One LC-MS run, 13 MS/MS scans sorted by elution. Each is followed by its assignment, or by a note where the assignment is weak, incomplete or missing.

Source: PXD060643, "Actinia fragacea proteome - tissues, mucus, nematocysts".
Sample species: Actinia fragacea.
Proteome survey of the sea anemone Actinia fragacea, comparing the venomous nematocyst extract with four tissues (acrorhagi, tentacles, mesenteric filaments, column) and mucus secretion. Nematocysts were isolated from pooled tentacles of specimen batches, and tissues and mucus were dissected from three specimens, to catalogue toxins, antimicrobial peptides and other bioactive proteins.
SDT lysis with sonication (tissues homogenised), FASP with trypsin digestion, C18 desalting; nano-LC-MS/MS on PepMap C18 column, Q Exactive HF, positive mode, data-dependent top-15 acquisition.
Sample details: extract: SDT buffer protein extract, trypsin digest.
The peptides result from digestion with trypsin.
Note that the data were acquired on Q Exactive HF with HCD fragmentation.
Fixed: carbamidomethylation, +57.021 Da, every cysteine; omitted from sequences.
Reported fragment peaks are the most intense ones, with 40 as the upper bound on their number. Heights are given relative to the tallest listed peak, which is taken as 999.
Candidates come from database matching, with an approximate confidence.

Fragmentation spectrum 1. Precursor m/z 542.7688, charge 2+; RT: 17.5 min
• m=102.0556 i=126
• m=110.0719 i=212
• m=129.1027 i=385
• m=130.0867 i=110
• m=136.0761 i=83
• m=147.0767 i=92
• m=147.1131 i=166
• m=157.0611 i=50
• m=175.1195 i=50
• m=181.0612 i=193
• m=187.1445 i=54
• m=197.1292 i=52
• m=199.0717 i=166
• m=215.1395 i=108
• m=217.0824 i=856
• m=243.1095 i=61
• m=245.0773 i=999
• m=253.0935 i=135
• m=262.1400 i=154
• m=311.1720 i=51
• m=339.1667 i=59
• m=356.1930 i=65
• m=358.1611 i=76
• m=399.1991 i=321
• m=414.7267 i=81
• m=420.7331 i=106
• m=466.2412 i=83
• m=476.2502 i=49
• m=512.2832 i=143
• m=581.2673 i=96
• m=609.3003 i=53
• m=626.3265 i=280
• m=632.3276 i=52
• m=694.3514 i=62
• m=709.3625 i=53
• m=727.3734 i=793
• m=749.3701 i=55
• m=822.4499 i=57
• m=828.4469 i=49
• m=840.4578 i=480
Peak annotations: no ion series assigned
Call: no peptide assigned

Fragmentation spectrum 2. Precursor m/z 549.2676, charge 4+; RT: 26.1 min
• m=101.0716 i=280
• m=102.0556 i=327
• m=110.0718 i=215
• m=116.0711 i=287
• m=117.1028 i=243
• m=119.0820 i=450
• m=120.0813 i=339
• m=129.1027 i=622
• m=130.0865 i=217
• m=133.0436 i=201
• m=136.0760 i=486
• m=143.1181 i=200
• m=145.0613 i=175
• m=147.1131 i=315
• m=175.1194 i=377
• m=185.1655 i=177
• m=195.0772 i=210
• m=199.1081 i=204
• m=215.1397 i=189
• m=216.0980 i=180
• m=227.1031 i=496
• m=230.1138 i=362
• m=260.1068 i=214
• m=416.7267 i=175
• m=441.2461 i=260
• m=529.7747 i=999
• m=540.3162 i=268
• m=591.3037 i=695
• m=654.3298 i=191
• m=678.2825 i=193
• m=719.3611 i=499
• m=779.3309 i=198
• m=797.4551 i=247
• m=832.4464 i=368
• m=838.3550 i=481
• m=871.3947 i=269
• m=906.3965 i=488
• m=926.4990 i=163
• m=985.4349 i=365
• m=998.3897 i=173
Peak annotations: 101.0716 Q immonium, 102.0556 E immonium, 133.0436 C(cam) immonium, 136.0760 Y immonium, 175.1194 y1, 230.1138 b2, 416.7267 y7++, 529.7747 y9++, 591.3037 y5, 719.3611 y6, 779.3309 b6, 832.4464 y7
Call: TQYRDDQLDPELQGACKR isolated at M+1
Confidence: probable
Residues the ladder does not order: T1-Q2, Y3-D6, Q7-D9, P10-E11, G14-K17

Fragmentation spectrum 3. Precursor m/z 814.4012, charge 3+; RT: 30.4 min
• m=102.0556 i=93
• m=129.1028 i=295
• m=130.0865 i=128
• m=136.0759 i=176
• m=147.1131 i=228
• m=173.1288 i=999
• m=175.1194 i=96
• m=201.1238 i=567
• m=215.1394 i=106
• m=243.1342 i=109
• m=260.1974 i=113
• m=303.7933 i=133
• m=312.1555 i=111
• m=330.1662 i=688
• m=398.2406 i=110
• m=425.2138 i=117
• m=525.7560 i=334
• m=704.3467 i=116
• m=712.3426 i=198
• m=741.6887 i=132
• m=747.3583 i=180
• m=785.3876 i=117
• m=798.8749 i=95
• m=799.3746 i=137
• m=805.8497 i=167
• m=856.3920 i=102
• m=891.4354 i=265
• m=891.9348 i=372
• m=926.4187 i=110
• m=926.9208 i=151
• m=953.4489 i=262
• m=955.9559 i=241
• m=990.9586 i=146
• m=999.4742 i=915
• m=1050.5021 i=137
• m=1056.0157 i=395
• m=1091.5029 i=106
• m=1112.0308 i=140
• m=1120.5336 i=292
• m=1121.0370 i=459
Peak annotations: 102.0556 E immonium, 129.1028 y1-H2O, 130.0865 y1-NH3, 136.0759 Y immonium, 147.1131 y1, 173.1288 a2, 201.1238 b2, 215.1394 internal LE-CO, 243.1342 internal LE, 260.1974 y2, 312.1555 b3-H2O, 330.1662 b3, 704.3467 y18+++, 747.3583 y19+++, 798.8749 y13++, 799.3746 y13++ isotope, 891.4354 y15++, 891.9348 y15++ isotope, 955.9559 y16++, 990.9586 y17-NH3++, 999.4742 y17++, 1056.0157 y18++, 1112.0308 y19-NH3++, 1120.5336 y19++, 1121.0370 y19++ isotope
Call: SLEISEGKATEREDTYENQIK isolated at M+1
Confidence: probable
Residues the ladder does not order: S1-L2, G7-K8, A9-Q19

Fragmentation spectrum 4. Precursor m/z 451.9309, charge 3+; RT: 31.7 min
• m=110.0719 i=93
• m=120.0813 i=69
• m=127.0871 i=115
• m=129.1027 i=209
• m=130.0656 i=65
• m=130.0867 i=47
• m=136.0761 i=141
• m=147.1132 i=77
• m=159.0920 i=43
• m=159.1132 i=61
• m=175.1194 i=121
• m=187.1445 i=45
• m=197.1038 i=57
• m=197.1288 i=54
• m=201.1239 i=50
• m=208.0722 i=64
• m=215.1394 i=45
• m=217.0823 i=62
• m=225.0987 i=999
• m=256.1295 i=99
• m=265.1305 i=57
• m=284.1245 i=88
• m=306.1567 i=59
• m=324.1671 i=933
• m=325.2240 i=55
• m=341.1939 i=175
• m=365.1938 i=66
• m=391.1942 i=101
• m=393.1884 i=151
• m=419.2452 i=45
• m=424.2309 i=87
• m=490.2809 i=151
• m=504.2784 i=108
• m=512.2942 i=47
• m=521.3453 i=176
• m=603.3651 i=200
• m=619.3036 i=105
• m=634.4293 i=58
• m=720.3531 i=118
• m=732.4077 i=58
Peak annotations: 175.1194 y1, 325.2240 b3, 391.1942 y3, 504.2784 y4, 521.3453 b5, 619.3036 y5, 634.4293 b6, 720.3531 y6
Call: KPVPVITDISQ(deam)R
Confidence: confident
Residues the ladder does not order: K1-V3, P4-V5, S10-Q11

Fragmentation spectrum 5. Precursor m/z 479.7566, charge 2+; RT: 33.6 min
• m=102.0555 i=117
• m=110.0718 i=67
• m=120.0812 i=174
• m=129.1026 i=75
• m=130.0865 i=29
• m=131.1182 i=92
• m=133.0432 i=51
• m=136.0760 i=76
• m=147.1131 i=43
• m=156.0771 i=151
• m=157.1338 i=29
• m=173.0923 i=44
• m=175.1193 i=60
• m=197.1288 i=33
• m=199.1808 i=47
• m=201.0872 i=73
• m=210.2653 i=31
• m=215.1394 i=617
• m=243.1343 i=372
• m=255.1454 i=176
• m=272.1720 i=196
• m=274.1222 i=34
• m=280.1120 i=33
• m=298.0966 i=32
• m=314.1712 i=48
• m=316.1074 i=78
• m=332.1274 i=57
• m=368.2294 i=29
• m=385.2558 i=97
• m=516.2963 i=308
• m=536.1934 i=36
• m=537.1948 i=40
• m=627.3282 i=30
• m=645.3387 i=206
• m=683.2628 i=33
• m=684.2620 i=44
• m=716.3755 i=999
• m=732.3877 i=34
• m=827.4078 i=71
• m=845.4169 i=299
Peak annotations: 102.0555 E immonium, 173.0923 internal EA-CO, 175.1193 y1, 201.0872 internal EA, 215.1394 a2, 243.1343 b2, 255.1454 y2-NH3, 272.1720 y2, 314.1712 b3, 332.1274 internal AEM, 368.2294 y3-NH3, 385.2558 y3, 516.2963 y4, 627.3282 y5-H2O, 645.3387 y5, 716.3755 y6, 827.4078 y7-H2O, 845.4169 y7
Call: LEAEMLPR
Confidence: confident
Residues the ladder does not order: none

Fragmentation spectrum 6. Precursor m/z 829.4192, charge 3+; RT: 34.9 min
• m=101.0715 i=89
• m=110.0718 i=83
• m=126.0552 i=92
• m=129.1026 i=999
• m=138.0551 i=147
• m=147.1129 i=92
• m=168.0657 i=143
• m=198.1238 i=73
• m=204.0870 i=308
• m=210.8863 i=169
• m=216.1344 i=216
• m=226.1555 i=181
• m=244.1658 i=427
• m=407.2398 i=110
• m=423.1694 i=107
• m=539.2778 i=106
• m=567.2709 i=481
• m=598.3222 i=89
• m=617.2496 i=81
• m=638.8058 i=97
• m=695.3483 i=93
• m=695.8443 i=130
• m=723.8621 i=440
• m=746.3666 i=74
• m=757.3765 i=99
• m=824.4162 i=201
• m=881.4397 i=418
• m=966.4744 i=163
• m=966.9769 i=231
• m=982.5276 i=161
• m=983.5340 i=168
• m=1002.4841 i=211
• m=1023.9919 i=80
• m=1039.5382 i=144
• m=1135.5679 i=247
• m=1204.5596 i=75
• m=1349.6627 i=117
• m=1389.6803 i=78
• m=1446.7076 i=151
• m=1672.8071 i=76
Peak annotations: 129.1026 y1-H2O, 147.1129 y1, 198.1238 b2-H2O, 216.1344 b2, 226.1555 y2-H2O, 244.1658 y2, 598.3222 internal PKEDK, 723.8621 y12++, 746.3666 b13++, 757.3765 y19+++, 881.4397 y7, 966.9769 b17-NH3++, 1039.5382 b9, 1135.5679 y19++, 1349.6627 y11, 1446.7076 y12, 1672.8071 y14
Call: SKPKEDKPEPPEEIPFTYEPK isolated at M+1
Confidence: probable
Residues the ladder does not order: S1-K2, P3-K7, P8-E9, P11-E13, P15-E19

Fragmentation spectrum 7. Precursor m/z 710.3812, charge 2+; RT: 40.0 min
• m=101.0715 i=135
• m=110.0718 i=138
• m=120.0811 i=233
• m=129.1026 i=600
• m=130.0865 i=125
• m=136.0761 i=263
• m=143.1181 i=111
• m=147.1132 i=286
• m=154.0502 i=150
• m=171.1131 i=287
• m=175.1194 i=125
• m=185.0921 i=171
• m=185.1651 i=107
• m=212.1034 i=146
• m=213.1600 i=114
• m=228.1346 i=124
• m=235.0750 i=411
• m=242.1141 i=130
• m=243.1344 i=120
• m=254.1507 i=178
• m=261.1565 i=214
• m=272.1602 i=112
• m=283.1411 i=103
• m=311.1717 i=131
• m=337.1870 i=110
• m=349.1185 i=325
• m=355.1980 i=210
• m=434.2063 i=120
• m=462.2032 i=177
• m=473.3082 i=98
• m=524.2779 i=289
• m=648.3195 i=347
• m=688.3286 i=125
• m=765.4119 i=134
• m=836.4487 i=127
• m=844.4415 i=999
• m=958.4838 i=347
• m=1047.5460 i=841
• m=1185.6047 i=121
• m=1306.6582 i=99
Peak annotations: 129.1026 y1-H2O, 130.0865 y1-NH3, 136.0761 Y immonium, 143.1181 a2, 147.1132 y1, 171.1131 b2, 254.1507 b3-H2O, 261.1565 y2, 272.1602 b3, 283.1411 internal PNA, 355.1980 b4-H2O, 473.3082 y4, 524.2779 y9++, 688.3286 internal PNAYEL, 765.4119 y6, 836.4487 y7, 1047.5460 y9, 1306.6582 y12
Call: IGTTPNAYELVNK
Confidence: confident
Residues the ladder does not order: P5-N6, Y8-E9, L10-V11

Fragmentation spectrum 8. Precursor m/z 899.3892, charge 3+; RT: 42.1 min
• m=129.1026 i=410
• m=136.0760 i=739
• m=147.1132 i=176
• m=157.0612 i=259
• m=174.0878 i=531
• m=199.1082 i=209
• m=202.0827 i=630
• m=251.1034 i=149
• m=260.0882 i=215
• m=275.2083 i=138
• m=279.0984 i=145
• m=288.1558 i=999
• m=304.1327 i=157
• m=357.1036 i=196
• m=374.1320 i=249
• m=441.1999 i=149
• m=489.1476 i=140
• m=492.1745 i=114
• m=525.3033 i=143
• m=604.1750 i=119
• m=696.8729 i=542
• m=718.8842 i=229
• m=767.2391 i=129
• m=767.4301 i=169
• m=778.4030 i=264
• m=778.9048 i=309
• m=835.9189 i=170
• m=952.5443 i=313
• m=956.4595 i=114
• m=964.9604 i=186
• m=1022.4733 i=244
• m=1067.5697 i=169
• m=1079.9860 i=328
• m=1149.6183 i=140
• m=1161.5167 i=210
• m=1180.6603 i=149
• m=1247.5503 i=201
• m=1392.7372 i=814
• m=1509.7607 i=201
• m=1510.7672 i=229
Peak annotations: 129.1026 y1-H2O, 136.0760 Y immonium, 147.1132 y1, 174.0878 a2, 202.0827 b2, 251.1034 internal SY, 260.0882 internal SGD, 275.2083 y2, 279.0984 internal DY, 357.1036 b4-NH3, 374.1320 b4, 441.1999 internal PDLD, 489.1476 internal DDEE, 525.3033 y4, 696.8729 y12++, 767.4301 y6, 778.4030 y13++, 778.9048 y13++ isotope, 835.9189 y14++, 952.5443 y8, 964.9604 y16++, 1022.4733 y17++, 1067.5697 y9, 1079.9860 y18++, 1161.5167 y19++, 1180.6603 y10, 1247.5503 y21++, 1392.7372 y12
Call: NSGDYDDEEDYPDLDGKLESYKK isolated at M+1
Confidence: confident
Residues the ladder does not order: N1-S2, G3-D4, P12-D13, G16-K17, L18-E19, S20-Y21

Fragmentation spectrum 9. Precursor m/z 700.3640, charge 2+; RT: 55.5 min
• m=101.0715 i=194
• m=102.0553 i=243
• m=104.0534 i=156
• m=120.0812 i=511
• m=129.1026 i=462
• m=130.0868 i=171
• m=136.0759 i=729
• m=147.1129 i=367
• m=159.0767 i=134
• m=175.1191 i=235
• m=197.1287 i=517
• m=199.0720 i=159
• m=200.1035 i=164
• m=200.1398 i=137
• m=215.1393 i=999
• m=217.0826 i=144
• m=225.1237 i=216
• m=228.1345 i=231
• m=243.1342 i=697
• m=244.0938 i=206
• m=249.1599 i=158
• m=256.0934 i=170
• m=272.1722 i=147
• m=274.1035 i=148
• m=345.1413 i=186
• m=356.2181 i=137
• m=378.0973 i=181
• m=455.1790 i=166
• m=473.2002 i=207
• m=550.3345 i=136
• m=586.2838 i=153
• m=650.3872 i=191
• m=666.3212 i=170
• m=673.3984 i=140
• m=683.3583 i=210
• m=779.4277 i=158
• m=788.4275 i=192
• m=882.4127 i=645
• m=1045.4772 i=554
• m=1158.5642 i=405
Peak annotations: 101.0715 Q immonium, 159.0767 b2, 256.0934 b3-H2O, 274.1035 b3, 345.1413 b4, 473.2002 b5, 586.2838 b6
Call: GTDAQIQQAQNLI
Confidence: likely

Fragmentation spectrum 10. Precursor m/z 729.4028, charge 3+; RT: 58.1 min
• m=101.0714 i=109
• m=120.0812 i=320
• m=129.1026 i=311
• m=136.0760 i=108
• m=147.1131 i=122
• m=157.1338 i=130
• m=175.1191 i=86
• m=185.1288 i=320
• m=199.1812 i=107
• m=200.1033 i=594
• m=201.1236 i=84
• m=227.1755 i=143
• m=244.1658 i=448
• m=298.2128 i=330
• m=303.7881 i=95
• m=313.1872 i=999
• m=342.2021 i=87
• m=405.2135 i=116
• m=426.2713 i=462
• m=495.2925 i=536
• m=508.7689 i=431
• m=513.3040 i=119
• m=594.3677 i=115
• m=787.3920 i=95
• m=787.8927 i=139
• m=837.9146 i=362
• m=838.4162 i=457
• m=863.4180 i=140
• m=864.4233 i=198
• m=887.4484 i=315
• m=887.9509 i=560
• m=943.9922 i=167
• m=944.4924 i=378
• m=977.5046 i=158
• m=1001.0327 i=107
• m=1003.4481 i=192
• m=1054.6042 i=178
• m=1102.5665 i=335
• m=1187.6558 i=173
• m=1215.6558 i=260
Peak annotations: 101.0714 Q immonium, 157.1338 a2, 175.1191 y1, 185.1288 b2, 298.2128 b3, 508.7689 y8++, 787.3920 y13++, 787.8927 y13++ isotope, 837.9146 y14++, 838.4162 y14++ isotope, 887.4484 y15++, 887.9509 y15++ isotope, 943.9922 y16++, 944.4924 y16++ isotope
Call: LALLVTNQVTDPMREQLSR isolated at M+2
Confidence: probable
Residues the ladder does not order: L1-A2, N7-D11, P12-S18

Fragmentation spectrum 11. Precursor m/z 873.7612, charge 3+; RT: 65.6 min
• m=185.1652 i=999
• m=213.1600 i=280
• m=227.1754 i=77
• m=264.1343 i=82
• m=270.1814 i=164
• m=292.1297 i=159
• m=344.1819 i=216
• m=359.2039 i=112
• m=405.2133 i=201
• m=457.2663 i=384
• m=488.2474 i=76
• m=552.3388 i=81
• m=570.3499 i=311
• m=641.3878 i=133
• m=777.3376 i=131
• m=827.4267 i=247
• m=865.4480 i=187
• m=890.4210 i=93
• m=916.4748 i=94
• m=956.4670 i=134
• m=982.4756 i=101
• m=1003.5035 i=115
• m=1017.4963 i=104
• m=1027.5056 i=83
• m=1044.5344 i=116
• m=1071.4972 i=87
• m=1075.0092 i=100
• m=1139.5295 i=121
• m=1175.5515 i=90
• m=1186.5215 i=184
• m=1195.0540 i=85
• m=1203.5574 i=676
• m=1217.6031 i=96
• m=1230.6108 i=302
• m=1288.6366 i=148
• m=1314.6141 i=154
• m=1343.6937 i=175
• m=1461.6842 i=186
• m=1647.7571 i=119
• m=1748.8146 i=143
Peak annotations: 185.1652 a2, 213.1600 b2, 270.1814 b3, 359.2039 y3, 405.2133 y7-H2O++, 488.2474 y4, 827.4267 y7, 956.4670 y8, 1017.4963 y17++, 1071.4972 y9, 1075.0092 y18++, 1139.5295 y19++, 1186.5215 y10, 1195.0540 y21-NH3++, 1203.5574 y21++, 1314.6141 y11, 1461.6842 y12, 1647.7571 y13, 1748.8146 y14
Call: VIGAEDATITWFKDDEPLEESPR isolated at M+1
Confidence: confident
Residues the ladder does not order: V1-I2, A7-I9, P17-E19, S21-R23

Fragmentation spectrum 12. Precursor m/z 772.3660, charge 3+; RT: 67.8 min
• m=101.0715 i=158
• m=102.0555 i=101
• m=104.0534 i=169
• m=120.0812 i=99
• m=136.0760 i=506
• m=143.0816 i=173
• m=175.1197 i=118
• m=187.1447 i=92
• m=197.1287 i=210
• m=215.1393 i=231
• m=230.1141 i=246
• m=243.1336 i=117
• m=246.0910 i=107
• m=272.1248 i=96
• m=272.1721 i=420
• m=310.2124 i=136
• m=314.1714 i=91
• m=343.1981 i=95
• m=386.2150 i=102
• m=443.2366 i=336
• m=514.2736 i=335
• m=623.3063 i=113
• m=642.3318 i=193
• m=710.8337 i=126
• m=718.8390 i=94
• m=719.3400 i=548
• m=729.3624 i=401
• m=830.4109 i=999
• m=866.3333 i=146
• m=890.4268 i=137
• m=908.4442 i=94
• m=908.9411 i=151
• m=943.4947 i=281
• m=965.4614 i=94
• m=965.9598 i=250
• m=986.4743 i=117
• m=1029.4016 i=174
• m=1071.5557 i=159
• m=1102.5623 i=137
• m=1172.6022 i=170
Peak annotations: 101.0715 Q immonium, 104.0534 M immonium, 136.0760 Y immonium, 175.1197 y1, 187.1447 internal IT-CO, 197.1287 internal IT-H2O, 215.1393 internal IT, 230.1141 internal TQ, 246.0910 b2, 272.1721 y2, 343.1981 internal ITQ, 386.2150 y3, 443.2366 y4, 514.2736 y5, 642.3318 y6, 729.3624 y7, 830.4109 y8, 866.3333 b8, 943.4947 y9, 1029.4016 b9, 1071.5557 y10, 1172.6022 y11
Call: MNGYDDVAYITQITSQAGNPR isolated at M+1
Confidence: confident
Residues the ladder does not order: M1-N2, G3-A8

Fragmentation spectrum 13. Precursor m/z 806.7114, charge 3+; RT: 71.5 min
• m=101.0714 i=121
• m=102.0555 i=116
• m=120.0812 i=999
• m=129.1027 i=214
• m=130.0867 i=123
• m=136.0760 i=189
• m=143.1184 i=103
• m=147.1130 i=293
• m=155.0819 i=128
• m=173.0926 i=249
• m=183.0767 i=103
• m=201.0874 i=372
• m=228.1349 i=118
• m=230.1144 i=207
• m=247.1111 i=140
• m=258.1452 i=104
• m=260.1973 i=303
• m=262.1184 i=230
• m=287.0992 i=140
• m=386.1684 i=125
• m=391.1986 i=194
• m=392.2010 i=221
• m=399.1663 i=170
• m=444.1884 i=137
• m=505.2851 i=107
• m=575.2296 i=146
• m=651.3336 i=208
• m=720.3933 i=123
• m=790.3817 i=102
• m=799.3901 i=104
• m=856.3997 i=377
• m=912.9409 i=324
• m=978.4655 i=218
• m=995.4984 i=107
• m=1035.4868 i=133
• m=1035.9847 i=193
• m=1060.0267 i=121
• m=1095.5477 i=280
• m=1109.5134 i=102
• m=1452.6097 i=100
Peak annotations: 101.0714 Q immonium, 102.0555 a1, 120.0812 F immonium, 129.1027 y1-H2O, 130.0867 y1-NH3, 147.1130 y1, 173.0926 a2, 183.0767 b2-H2O, 201.0874 b2, 260.1973 y2, 262.1184 internal FN, 444.1884 b4-H2O, 575.2296 b5-H2O, 651.3336 y5, 790.3817 y13-NH3++, 856.3997 y14++, 912.9409 y15++, 978.4655 y16++, 1035.4868 y17++, 1035.9847 y17++ isotope
Call: EAFNMIDQNRDGFIDFEDLK isolated at M+1
Confidence: probable
Residues the ladder does not order: E1-A2, D7-D15, F16-D18